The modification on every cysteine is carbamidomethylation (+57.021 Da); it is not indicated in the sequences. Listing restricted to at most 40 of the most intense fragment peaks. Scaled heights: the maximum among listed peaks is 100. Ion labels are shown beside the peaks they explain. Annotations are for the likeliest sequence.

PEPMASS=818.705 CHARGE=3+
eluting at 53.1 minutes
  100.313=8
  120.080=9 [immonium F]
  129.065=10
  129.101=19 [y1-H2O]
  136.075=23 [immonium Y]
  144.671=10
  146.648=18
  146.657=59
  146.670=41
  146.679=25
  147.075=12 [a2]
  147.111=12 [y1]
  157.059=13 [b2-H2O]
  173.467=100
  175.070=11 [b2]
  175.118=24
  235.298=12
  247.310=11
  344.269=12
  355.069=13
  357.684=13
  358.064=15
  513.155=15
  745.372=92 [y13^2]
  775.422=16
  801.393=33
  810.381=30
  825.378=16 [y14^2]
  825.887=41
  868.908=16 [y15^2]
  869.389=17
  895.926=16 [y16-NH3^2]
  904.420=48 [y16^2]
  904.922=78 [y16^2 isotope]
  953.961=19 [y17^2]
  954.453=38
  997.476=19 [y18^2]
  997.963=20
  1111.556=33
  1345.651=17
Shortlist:
1. SSDGNSVASCPPQHLSTYFQGSK [0.90]
Modified residues: only the fixed ones; Chemical formula: C103H156N30O38S; Intensity explained: 39%; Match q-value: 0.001; Neutral mass: 2453.093 Da

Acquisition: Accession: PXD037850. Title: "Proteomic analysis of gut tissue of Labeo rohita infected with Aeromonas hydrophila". The specimen is from Labeo rohita. Sample details: material: intestine tissue; treatment: vehicle (PBS injection); time: 48 hours post infection. The protease here was trypsin. Precursors were fragmented using HCD; instrument: Orbitrap Fusion.